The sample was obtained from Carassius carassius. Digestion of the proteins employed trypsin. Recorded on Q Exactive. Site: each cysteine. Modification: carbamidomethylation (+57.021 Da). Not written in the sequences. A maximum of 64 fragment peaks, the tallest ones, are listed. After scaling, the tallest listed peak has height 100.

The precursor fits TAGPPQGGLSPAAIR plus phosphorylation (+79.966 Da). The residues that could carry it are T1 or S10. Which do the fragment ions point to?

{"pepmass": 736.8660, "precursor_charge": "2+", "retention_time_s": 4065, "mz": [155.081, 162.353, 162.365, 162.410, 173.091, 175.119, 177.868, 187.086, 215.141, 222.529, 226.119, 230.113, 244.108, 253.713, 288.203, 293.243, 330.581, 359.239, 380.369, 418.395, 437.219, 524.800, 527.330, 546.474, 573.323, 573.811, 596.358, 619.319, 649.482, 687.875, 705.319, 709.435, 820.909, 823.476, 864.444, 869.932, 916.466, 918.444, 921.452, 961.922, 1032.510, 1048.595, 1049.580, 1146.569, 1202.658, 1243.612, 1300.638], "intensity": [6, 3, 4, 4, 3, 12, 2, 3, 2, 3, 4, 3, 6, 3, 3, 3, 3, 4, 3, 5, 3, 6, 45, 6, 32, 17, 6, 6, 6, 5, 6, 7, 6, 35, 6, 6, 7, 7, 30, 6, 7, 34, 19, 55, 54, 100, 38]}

The modified residue is S10: TAGPPQGGLS[+79.9663]PAAIR. For y11 at 1146.569, y12 at 1243.612 and y13 at 1300.638, S10 gives a match and placement on T1 gives none.

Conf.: 99%
What each peak is:
y12 1243.612
y11 1146.569
y13-98 1202.658
y5 527.330
y13 1300.638
y9-98 823.476
y11-98 1048.595
y12-98(2+) 573.323
y9 921.452
y1 175.119
y7-98 709.435
b2-18 155.081
y11-98(2+) 524.800
parent-98(2+) 687.875
y3 359.239
int(PQ) 226.119
y2 288.203
b3 230.113
b2 173.091